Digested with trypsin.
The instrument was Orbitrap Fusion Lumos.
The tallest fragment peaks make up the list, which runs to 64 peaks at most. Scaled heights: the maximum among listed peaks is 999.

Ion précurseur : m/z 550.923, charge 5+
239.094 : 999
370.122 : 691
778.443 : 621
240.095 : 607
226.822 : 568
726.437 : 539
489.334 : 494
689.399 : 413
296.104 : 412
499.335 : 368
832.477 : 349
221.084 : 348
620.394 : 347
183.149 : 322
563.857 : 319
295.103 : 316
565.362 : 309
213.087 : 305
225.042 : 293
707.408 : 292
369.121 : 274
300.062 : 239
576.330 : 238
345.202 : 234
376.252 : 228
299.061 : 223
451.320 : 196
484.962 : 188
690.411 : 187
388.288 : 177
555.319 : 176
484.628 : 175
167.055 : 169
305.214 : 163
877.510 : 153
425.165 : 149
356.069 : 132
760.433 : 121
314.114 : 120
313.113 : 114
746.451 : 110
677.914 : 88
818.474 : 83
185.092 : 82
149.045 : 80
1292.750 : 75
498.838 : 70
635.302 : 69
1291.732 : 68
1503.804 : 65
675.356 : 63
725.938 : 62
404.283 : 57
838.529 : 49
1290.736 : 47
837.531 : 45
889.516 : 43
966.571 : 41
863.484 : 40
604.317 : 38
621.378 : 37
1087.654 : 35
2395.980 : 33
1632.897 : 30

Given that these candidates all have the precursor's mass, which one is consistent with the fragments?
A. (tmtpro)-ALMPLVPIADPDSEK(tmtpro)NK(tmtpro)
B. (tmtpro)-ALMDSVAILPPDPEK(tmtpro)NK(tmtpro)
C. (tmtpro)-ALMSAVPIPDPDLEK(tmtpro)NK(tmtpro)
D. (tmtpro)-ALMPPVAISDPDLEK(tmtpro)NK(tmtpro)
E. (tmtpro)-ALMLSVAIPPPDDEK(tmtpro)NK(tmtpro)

Option C, (tmtpro)-ALMSAVPIPDPDLEK(tmtpro)NK(tmtpro).

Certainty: almost certain, 99%
What each peak is:
ion	m/z
whole tag	305.214
b1	376.252
internal PDPD	425.165
y1	451.320
y7+++	484.628
y7+++ iso1	484.962
b2	489.334
y3++	499.335
y9+++	555.319
y4++	563.857
y2	565.362
y5++	620.394
internal PIPDPD	635.302
y6++	677.914
b4-H2O	689.399
b4	707.408
y7++	726.437
b5-H2O	760.433
b5	778.443
y9++	832.477
b6	877.510
b8	1087.654